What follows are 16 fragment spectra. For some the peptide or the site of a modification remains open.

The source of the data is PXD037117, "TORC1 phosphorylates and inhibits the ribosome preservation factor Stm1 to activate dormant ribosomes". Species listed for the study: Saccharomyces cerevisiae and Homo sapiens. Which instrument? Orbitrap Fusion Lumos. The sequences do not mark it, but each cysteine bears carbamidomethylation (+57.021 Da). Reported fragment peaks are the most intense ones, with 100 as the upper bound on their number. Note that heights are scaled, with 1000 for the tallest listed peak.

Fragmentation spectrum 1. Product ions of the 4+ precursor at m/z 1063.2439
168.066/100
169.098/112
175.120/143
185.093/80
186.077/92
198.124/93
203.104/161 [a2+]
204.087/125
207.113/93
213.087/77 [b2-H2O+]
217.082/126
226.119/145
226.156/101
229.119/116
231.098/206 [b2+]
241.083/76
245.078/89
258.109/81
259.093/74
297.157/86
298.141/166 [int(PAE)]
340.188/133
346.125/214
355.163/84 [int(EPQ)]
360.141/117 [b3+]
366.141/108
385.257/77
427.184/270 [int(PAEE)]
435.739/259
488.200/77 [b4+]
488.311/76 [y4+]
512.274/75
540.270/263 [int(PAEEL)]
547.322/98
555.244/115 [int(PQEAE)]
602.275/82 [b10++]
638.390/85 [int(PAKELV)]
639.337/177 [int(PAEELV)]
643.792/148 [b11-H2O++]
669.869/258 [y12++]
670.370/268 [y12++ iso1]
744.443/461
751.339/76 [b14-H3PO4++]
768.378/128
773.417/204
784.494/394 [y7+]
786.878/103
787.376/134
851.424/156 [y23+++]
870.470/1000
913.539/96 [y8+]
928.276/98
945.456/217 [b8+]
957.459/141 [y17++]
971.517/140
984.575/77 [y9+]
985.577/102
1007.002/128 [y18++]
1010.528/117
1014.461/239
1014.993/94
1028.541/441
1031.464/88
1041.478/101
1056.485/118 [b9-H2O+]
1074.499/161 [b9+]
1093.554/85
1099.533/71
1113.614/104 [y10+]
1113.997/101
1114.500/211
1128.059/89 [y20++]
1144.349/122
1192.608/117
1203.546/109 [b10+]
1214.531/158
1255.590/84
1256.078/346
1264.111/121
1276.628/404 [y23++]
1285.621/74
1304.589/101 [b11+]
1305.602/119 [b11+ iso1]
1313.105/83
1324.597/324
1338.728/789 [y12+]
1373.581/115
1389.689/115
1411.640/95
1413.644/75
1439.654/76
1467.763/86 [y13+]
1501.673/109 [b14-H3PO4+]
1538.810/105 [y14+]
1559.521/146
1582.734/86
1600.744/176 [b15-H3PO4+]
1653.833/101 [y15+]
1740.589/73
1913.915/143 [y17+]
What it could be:
  TEEQKTEVEETAGS(+79.97)VPAEELVEMDAEPQEAEPAKELVK, probability 65%
  TEEQKTEVEET(+79.97)AGSVPAEELVEMDAEPQEAEPAKELVK, probability 35%
The fragments leave the site open.

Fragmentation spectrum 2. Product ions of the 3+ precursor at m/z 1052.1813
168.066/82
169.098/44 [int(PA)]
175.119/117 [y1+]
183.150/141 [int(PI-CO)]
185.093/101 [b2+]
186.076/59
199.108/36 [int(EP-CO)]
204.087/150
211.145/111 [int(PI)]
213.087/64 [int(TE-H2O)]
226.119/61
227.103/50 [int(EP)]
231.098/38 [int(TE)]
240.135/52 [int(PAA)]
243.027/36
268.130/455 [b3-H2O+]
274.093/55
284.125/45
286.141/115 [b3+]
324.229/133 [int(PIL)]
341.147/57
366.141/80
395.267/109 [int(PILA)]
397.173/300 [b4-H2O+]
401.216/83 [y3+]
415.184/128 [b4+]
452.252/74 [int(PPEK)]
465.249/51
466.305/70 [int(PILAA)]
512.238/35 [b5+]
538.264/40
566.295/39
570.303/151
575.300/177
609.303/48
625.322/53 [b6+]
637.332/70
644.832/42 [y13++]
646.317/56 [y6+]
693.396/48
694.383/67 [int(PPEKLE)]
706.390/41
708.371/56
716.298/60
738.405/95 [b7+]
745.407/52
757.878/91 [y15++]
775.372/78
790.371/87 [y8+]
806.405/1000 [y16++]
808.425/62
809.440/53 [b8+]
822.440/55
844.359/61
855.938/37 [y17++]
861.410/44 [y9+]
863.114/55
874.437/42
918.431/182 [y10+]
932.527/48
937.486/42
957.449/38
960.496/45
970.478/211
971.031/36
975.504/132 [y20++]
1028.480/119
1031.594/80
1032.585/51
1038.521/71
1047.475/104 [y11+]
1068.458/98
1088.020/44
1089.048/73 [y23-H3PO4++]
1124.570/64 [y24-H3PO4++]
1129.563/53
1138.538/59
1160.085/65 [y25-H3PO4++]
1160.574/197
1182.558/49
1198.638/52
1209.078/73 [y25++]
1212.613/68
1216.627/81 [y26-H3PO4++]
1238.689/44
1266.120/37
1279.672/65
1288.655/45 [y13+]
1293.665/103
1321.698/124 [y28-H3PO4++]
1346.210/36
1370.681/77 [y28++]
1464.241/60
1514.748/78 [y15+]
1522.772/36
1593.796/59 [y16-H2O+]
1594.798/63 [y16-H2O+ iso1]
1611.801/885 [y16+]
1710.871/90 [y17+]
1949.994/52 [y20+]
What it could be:
  (+42.01)-AATEPILAATGS(+79.97)PAAVPPEKLEGAGSSSAPER, probability 90%
  (+42.01)-AATEPILAAT(+79.97)GSPAAVPPEKLEGAGSSSAPER, probability 10%
The fragments leave the site open.

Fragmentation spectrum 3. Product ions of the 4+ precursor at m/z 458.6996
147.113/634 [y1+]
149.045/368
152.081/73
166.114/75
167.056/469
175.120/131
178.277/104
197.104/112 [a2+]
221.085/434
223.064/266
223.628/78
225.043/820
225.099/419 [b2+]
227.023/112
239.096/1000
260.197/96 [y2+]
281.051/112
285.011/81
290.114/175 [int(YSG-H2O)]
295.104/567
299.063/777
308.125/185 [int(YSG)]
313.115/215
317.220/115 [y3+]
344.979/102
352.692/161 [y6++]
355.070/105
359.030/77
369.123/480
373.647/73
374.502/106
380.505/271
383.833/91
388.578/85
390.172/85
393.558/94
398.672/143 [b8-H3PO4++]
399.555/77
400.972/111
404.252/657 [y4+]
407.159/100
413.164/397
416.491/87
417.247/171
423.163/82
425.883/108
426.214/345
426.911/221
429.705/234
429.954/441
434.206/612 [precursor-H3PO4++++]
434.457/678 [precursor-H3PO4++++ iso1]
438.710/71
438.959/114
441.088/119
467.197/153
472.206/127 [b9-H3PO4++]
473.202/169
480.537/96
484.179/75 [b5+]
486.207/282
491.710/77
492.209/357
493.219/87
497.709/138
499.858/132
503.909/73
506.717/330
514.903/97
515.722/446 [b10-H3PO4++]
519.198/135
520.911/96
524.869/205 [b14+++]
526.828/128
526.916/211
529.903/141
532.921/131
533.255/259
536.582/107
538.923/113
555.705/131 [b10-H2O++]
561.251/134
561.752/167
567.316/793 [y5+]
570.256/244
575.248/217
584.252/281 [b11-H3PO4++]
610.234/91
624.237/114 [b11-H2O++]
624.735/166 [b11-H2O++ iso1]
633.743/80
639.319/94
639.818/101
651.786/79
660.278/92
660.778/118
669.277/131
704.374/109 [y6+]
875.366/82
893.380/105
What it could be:
  HSGSDRSS(+79.97)FSHYSGLK, probability 50%
  HSGSDRS(+79.97)SFSHYSGLK, probability 35%
  HSGS(+79.97)DRSSFSHYSGLK, probability 10%
The fragments leave the site open.

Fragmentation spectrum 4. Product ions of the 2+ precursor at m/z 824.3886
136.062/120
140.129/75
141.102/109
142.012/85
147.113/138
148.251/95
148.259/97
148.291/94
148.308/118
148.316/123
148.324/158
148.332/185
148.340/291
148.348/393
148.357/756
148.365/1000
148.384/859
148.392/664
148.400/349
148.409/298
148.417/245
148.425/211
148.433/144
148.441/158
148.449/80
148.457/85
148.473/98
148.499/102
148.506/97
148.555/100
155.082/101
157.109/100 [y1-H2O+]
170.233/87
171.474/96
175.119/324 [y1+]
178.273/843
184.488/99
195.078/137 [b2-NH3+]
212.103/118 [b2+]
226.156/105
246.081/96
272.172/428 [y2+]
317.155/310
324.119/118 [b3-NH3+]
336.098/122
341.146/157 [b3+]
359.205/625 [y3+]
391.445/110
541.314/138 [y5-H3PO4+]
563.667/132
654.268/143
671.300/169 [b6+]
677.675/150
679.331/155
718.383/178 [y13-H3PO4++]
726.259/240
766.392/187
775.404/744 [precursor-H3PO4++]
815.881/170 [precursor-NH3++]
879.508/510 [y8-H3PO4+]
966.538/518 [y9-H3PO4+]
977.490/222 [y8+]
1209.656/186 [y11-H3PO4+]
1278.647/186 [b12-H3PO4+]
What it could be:
  NPEDKSPQLS(+79.97)LSPR, probability 85%
  NPEDKSPQLSLS(+79.97)PR, probability 10%
The fragments leave the site open.

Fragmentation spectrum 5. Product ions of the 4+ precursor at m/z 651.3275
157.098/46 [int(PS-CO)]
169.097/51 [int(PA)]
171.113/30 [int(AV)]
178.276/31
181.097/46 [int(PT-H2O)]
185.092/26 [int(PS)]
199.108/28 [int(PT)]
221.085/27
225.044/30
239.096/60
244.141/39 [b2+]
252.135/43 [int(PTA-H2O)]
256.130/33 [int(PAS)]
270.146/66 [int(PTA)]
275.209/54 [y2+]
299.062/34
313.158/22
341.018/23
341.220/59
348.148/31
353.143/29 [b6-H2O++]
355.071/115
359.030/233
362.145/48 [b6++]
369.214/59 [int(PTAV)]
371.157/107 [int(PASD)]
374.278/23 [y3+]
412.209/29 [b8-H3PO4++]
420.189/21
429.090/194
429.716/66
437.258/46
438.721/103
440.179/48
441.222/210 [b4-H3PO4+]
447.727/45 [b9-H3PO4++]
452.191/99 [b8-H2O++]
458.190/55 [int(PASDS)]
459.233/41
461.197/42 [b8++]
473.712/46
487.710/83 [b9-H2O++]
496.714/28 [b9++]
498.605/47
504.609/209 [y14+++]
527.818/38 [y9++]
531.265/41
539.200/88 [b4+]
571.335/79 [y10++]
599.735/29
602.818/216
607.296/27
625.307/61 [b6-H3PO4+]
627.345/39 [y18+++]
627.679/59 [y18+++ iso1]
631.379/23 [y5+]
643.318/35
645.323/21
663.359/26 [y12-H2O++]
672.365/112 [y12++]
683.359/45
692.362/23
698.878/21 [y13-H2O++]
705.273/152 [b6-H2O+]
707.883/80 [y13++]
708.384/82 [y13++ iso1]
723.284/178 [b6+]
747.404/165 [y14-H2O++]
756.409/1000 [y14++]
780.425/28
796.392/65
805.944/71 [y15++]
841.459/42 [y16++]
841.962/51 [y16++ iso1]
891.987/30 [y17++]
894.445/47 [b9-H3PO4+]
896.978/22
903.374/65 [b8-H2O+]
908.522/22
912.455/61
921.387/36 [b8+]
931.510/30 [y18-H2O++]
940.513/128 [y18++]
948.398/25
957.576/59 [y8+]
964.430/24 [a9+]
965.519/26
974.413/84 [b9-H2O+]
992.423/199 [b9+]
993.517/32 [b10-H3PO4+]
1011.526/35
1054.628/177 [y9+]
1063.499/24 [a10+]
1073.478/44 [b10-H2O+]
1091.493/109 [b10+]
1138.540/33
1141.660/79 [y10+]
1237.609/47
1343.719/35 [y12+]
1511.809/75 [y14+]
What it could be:
  RSS(+79.97)QPSPTAVPASDSPPTKQEVKK, probability 75%
  RS(+79.97)SQPSPTAVPASDSPPTKQEVKK, probability 15%
  RSSQPS(+79.97)PTAVPASDSPPTKQEVKK, probability 10%
The fragments leave the site open.

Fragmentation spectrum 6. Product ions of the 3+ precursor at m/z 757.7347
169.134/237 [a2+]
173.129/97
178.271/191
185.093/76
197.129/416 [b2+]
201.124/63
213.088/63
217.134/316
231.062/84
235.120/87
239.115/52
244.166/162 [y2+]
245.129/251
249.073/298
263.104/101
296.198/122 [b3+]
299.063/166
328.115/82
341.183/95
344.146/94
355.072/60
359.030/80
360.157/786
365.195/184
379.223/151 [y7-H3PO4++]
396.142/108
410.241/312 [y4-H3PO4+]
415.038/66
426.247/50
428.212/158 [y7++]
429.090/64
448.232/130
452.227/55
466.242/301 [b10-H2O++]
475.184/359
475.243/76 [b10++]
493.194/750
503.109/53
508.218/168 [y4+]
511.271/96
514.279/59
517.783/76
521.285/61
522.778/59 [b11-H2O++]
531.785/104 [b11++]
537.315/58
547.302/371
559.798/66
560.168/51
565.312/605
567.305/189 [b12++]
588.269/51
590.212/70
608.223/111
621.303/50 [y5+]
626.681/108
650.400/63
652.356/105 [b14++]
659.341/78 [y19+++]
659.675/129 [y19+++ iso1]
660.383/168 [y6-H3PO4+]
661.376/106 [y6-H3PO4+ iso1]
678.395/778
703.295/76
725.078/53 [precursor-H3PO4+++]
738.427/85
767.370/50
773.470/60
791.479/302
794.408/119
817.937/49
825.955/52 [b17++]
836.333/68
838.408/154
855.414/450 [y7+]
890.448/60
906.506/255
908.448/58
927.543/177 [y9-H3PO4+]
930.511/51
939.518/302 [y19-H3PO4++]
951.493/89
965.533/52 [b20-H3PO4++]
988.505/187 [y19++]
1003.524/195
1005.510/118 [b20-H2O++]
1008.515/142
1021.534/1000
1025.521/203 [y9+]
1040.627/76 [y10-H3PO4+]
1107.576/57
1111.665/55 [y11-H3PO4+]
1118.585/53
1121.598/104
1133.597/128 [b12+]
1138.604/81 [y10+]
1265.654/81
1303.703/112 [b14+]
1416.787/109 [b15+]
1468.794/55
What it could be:
  VPVPTSHSGSLALGLPHLPS(+79.97)PK, probability 99%

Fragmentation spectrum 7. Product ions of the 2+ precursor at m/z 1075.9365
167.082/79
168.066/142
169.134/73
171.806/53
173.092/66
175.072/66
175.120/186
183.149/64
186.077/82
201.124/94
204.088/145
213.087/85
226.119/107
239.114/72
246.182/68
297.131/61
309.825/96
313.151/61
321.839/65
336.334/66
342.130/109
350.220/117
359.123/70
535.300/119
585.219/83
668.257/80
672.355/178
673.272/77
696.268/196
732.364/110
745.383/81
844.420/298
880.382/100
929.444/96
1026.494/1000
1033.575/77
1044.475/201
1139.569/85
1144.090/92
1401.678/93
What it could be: no peptide assigned

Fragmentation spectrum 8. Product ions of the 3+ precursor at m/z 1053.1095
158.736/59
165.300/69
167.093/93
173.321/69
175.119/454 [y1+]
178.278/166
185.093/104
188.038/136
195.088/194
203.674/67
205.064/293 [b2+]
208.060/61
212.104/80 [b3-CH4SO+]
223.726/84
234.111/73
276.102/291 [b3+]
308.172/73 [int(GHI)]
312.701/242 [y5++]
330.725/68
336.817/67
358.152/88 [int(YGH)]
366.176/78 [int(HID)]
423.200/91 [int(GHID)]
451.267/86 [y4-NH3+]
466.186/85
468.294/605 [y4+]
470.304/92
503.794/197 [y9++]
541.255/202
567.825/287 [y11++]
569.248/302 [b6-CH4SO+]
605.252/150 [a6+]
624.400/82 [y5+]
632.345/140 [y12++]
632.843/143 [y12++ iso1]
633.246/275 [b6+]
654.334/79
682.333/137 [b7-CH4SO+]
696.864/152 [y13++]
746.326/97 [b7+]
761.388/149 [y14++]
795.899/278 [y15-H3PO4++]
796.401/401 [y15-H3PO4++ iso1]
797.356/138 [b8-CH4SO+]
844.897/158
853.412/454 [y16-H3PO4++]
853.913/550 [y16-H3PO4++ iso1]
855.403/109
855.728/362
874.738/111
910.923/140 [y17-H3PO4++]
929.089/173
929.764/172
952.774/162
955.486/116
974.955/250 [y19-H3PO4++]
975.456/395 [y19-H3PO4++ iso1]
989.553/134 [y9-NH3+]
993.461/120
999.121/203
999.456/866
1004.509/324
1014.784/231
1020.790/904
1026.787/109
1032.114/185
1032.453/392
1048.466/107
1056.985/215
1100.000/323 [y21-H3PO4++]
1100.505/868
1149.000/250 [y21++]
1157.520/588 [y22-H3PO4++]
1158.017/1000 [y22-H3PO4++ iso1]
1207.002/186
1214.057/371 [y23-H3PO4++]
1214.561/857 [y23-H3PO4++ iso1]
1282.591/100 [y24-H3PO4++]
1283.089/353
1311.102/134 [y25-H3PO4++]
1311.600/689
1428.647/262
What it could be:
  GM(+15.99)AYGHIDSYGADDS(+79.97)EEEGAGPVERPPVR, probability 99%

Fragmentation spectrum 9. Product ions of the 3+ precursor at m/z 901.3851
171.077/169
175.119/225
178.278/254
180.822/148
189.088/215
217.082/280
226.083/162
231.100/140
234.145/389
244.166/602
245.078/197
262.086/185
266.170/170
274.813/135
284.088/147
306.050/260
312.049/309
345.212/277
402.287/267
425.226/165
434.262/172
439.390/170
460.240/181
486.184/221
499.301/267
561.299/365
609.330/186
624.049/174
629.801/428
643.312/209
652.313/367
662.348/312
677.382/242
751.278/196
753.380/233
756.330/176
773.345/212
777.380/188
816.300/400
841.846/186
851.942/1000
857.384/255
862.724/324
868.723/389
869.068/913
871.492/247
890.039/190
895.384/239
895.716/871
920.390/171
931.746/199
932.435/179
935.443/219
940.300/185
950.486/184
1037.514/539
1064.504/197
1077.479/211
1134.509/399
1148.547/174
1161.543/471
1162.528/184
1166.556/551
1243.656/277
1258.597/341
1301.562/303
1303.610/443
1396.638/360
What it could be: none found

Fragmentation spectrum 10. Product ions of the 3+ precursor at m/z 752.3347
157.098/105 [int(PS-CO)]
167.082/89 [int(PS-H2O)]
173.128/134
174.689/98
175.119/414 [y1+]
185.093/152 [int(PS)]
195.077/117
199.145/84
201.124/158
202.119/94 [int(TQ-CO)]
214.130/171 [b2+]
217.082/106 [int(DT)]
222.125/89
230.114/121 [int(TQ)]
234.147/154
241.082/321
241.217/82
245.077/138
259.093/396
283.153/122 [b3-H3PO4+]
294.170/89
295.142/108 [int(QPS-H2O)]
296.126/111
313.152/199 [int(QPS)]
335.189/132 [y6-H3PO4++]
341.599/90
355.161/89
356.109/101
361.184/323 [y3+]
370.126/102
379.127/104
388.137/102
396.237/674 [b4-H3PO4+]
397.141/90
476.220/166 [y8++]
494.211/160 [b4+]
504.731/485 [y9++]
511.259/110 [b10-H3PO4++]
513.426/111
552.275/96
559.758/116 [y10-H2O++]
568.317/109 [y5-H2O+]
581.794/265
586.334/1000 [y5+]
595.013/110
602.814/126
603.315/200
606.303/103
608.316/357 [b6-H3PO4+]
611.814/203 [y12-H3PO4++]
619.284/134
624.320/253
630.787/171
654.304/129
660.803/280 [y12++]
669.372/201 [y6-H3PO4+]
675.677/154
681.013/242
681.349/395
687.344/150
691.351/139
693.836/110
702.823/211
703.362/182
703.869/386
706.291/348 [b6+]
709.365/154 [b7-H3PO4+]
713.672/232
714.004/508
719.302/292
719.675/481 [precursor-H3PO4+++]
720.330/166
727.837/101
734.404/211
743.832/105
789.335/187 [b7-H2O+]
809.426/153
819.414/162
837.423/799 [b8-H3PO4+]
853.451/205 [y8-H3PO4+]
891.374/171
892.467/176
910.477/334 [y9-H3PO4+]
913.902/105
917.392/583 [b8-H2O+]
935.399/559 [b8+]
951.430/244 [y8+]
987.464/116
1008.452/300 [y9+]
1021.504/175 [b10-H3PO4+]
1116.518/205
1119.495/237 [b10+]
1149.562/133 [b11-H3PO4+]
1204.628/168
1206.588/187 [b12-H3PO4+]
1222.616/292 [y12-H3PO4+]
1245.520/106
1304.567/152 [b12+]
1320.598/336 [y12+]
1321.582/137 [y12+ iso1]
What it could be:
  RGS(+79.97)LPDTQPSQGPST(+79.97)PKGER, probability 98%

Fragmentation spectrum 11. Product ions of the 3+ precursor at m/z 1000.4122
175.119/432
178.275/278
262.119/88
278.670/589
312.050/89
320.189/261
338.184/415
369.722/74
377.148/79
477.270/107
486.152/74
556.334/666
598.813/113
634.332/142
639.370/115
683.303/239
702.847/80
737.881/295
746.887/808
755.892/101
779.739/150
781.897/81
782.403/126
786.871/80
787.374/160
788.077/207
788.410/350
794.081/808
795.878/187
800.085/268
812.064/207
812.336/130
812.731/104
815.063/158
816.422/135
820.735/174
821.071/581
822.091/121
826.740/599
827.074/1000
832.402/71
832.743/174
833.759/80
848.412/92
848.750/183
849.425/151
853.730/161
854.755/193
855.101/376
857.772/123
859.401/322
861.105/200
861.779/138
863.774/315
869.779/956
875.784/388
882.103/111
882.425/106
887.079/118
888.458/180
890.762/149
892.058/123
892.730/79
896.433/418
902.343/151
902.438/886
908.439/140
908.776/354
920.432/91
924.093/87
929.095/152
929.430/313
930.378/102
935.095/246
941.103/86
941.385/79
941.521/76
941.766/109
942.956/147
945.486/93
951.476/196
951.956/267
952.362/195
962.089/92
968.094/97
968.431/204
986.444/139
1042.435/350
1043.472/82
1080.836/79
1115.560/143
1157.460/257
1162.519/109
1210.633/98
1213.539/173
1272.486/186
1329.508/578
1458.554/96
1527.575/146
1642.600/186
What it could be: unidentified

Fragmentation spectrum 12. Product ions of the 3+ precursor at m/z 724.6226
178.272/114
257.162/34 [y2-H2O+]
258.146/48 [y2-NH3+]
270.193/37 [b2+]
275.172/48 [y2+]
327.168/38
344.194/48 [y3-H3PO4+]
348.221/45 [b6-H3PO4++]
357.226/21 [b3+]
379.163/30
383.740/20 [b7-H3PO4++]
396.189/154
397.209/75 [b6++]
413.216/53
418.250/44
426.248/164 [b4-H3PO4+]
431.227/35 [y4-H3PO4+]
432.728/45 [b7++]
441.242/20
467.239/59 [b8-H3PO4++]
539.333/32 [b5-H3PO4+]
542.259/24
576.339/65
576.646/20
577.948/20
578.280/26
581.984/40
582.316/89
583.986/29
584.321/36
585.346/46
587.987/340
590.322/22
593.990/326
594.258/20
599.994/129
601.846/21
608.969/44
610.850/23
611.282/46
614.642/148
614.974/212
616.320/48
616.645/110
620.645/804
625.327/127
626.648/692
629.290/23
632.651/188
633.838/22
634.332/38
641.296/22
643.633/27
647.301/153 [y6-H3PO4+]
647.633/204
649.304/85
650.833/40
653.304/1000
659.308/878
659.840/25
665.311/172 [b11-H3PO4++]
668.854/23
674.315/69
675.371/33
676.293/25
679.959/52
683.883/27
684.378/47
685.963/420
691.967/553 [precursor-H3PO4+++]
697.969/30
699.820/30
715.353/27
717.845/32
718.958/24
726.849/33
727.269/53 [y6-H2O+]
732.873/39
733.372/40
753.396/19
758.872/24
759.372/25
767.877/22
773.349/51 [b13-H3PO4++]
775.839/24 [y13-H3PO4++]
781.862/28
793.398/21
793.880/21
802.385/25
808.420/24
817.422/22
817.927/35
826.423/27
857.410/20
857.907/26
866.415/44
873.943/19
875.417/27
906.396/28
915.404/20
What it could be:
  RLSS(+79.97)LRAS(+79.97)TS(+79.97)KSESS(+79.97)QK, probability 30%
  RLSS(+79.97)LRAS(+79.97)T(+79.97)SKSESS(+79.97)QK, probability 15%
  RLSS(+79.97)LRAS(+79.97)TSKS(+79.97)ESS(+79.97)QK, probability 10%
  RLSS(+79.97)LRAS(+79.97)TS(+79.97)KSES(+79.97)SQK, probability 5%
The fragments leave the site open.

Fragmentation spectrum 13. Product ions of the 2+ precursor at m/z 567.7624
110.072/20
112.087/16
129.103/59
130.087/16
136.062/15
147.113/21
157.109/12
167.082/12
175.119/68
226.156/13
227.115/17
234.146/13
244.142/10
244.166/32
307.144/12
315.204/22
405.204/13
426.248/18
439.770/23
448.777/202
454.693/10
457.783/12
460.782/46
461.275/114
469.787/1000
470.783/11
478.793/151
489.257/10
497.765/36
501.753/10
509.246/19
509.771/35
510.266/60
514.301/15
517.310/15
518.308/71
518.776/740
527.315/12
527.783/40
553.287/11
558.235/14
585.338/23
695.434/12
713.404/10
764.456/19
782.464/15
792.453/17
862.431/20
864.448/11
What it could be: none found

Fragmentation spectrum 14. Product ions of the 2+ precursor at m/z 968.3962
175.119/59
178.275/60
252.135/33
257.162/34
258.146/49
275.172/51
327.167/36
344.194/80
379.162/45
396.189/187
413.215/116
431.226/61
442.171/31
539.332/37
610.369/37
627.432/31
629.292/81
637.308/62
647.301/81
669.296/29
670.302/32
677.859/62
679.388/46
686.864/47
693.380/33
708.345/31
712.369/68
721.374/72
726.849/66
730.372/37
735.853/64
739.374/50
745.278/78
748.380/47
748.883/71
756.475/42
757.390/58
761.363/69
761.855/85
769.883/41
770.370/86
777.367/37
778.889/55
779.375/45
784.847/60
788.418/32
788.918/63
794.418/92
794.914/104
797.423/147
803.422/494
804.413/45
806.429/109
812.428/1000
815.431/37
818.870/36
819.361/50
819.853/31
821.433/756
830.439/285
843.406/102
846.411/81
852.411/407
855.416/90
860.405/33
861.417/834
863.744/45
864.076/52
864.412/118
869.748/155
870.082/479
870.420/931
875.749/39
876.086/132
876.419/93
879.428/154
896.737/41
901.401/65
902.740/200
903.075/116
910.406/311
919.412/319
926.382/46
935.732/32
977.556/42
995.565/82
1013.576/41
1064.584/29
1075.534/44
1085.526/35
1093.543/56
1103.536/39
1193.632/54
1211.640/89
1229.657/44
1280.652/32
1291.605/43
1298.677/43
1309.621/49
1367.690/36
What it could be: unassigned

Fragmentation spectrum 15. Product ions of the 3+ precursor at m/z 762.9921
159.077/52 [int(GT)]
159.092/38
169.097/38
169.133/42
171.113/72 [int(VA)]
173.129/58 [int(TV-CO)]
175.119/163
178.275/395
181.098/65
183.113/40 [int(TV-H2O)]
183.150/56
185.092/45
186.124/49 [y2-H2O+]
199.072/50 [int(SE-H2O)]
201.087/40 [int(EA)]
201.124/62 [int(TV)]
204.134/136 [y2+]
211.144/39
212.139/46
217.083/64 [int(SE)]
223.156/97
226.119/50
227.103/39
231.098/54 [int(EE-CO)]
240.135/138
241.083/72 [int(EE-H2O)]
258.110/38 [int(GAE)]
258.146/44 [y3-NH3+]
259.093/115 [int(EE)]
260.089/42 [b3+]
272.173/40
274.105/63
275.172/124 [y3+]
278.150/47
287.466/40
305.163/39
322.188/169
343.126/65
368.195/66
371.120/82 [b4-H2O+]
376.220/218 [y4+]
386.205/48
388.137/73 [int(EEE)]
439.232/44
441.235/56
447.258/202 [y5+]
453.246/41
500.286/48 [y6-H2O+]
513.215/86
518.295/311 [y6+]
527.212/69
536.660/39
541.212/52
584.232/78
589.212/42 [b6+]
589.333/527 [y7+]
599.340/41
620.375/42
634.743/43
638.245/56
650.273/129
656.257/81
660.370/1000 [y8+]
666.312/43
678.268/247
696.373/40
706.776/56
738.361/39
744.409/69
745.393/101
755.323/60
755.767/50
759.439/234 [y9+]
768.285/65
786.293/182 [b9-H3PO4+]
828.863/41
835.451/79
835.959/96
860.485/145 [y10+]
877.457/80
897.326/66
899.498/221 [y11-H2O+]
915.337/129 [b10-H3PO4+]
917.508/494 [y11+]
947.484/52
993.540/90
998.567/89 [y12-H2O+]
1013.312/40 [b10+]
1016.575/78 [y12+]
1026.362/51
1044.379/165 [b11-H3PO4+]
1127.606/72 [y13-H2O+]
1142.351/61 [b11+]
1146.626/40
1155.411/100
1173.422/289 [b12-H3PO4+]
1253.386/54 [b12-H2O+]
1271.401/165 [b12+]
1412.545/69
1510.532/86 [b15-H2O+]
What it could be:
  GDSEEAS(+79.97)GAEEEVGTVAAAATAGK, probability 98%

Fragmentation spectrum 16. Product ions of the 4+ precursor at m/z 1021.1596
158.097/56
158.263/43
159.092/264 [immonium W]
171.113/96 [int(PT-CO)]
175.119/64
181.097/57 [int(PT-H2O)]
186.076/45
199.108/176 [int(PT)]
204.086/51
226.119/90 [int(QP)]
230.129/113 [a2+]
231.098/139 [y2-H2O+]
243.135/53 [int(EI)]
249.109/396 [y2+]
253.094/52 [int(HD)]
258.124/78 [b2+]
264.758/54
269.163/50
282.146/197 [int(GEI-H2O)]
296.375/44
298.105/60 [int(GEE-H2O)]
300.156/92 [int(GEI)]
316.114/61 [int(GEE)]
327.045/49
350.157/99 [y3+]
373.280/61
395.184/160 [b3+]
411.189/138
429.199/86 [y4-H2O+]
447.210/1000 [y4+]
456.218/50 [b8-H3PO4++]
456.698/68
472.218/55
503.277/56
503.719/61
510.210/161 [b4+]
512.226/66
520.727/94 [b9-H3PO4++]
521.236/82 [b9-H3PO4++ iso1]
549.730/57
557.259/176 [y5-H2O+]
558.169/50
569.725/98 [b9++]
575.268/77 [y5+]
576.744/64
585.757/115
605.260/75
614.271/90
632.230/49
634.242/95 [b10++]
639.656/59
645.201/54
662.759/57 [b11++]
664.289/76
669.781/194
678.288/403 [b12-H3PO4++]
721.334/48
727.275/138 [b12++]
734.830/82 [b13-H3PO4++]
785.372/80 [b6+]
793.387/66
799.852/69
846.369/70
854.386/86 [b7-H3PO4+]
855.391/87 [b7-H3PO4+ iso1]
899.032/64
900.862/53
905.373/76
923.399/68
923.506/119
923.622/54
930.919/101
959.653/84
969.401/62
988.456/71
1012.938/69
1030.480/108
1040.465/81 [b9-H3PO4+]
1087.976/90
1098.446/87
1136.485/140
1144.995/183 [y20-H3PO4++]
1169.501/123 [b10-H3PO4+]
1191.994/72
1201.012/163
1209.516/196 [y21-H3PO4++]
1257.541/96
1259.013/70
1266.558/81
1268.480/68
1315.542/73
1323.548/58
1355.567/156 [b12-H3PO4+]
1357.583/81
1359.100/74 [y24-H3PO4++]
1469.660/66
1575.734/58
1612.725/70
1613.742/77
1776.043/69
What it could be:
  WAHDKFS(+79.97)GEEGEIEDDES(+79.97)GTENREEKDNIQPTTE, probability 85%
  WAHDKFS(+79.97)GEEGEIEDDESGT(+79.97)ENREEKDNIQPTTE, probability 15%
The fragments leave the site open.